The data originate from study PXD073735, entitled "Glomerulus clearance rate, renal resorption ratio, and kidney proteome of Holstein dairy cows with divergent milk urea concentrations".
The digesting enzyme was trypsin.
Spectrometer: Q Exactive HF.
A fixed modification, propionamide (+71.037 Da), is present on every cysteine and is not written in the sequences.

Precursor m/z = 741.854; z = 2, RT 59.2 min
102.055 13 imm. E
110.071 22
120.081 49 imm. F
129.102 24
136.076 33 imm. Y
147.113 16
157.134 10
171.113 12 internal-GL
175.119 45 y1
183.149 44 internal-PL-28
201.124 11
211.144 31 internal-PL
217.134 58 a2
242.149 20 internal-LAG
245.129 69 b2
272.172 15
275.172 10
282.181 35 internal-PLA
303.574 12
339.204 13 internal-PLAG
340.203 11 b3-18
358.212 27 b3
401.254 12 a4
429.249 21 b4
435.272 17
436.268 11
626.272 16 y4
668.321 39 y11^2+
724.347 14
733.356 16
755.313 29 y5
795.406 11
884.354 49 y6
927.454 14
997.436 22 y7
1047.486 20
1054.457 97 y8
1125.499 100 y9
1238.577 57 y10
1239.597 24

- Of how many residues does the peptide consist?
  It has 12 residues.

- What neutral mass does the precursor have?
  In daltons, 1481.693, from (m/z − 1.00728) × 2.

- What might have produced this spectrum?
  #1 FPLAGLEENYCR, probability 99%